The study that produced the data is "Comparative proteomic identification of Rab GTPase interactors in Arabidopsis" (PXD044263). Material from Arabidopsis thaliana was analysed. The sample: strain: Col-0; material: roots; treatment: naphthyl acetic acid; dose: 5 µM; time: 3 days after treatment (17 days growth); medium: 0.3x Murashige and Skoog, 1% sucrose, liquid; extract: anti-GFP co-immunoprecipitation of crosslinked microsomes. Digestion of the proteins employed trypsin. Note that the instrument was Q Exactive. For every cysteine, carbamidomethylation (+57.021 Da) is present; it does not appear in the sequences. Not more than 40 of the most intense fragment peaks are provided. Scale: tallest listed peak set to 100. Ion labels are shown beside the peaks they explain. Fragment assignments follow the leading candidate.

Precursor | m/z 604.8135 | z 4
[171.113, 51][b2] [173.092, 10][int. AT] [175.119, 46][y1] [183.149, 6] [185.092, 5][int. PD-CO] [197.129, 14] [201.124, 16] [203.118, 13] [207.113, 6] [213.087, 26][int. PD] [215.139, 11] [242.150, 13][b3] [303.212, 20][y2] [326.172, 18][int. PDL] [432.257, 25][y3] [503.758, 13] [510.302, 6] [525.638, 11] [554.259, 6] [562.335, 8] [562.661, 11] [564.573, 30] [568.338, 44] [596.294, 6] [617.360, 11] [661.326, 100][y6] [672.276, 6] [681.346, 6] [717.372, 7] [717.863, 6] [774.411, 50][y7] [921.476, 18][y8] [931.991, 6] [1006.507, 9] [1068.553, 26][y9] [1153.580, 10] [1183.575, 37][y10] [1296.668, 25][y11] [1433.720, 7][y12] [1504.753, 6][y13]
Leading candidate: VAATPDLMLAHLDFFLGGDEKR
Match confidence: 99%
Also possible: none close
Matched intensity: 65% | Bonds covered: 13 of 21 | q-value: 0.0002 | Stretches of unproven order: V1-A2, T4-L9, G17-D19